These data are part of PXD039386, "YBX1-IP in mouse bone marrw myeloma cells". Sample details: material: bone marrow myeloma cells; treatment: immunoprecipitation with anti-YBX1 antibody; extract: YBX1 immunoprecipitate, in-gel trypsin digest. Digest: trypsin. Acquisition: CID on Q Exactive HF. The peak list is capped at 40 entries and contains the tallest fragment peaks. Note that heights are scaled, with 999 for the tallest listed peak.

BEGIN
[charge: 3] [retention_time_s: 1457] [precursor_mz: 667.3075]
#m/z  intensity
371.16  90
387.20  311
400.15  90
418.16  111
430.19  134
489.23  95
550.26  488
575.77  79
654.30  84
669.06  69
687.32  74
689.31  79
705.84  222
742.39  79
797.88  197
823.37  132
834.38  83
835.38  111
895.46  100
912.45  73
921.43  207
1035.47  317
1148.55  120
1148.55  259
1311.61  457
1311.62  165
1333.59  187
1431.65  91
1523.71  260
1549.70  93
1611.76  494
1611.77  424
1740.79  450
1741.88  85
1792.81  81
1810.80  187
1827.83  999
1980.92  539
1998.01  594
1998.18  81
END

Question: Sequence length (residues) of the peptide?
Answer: Number of residues: 17.

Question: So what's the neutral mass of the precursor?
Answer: Result 1998.901 Da; calc: (m/z − 1.00728) × 3.

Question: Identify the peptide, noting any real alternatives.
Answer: {"TASESNVYLNSFHYPDR": 0.99}

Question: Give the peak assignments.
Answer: [(387.20, "y3"), (418.16, "int. SESN"), (430.19, "int. ESNV"), (550.26, "y4"), (687.32, "y5"), (689.31, "b7"), (705.84, "y11(2+)"), (834.38, "y6"), (921.43, "y7"), (1035.47, "y8"), (1148.55, "y9"), (1311.61, "y10"), (1611.76, "y13"), (1740.79, "y14"), (1810.80, "y15-NH3"), (1827.83, "y15")]